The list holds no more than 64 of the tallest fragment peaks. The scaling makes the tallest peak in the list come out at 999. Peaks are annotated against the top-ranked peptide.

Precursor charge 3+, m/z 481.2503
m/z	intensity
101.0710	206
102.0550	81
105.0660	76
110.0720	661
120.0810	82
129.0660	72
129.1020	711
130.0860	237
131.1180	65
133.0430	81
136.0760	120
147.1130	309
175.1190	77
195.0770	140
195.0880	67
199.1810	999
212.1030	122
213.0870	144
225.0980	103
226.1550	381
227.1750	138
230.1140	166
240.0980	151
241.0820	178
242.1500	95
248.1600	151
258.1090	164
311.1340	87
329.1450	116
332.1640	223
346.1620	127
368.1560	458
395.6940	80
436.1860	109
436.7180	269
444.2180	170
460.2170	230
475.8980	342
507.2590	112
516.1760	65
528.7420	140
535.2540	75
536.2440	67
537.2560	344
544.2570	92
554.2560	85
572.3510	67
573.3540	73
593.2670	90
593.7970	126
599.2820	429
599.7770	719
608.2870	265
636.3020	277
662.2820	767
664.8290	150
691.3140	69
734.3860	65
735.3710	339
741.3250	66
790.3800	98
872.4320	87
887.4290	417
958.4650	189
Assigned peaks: y1 +K 147.11, y3 +C(cam)E 436.19, y5 +PE 662.28, y6 +K 790.38, y6++ 395.69, y7 +P 887.43, y7++ 444.22, y8 +A 958.47, y9++ +E 544.26, y10++ +Q 608.29, y11++ +I 664.83, b2 +LI 227.18, y1-H2O 129.10, y1-NH3 130.09, y9-H2O++ 535.25, y10-H2O++ 599.28, y10-NH3++ 599.78, a2 199.18, int(QEA-H2O) 311.13, int(QEA) 329.15, int(PEC(cam)E) 516.18, int(PKPEC(cam)E) 741.33, imm. Q 101.07, imm. E 102.06, imm. C(cam) 133.04
Leading candidate: LIQEAPKPEC(cam)EK (very strong)
Mods: carbamidomethylation on C10
Elemental formula: C62H104N16O21S
Explained intensity: 50%
Backbone bonds with an ion: 9 of 11
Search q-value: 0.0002
From protein: C4b-binding protein beta chain (C4BPB, P20851)
Position in protein: 193-204
Organism: Homo sapiens
Apparently also in the isolation window: QEINSHVEMQTK, charge 3, m/z 481.90; its peaks: y2 248.16, b2 258.11, y4 507.26, y5 636.30, y6 735.37, y7 872.43

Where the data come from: Species listed for the study: Homo sapiens and Mycobacterium tuberculosis H37Rv. Recorded for this sample: material: exhaled breath condensate; extract: total protein, trypsin digest. The protease used was trypsin. The data come from Q Exactive HF-X.